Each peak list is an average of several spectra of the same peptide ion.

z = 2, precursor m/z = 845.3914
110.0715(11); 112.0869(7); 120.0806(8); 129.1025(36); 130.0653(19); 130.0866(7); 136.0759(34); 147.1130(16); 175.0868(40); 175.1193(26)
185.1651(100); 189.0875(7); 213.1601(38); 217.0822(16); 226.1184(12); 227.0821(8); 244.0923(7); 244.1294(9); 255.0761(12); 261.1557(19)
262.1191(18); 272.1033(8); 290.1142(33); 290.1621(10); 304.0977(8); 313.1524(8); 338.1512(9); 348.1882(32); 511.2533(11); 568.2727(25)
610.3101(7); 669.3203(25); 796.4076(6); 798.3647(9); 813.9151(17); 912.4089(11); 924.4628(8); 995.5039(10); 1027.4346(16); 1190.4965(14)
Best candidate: LVS[Methyl]WYDNETGYSNK, firm, 99%
PTMs: methylation on S3; Molecular formula: C76H108N18O26; Explained intensity: 57%; Cleavages seen: 11 of 13; Protein: Glyceraldehyde-3-phosphate dehydrogenase A (gapA, P0A9B2); Protein positions: 308-321; Taxon: Escherichia coli; Residues the ladder does not order: L1-V2, S3-W4
Marked peaks: 147.1130 (y1) | 261.1557 (y2) | 348.1882 (y3) | 511.2533 (y4) | 568.2727 (y5) | 669.3203 (y6) | 798.3647 (y7) | 912.4089 (y8) | 1027.4346 (y9) | 1190.4965 (y10) | 213.1601 (b2) | 129.1025 (y1-18) | 130.0866 (y1-17) | 244.1294 (y2-17) | 185.1651 (a2) | 244.0923 (int NE) | 136.0759 (immonium Y)

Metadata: The specimen is from Escherichia coli. Fragmentation by HCD.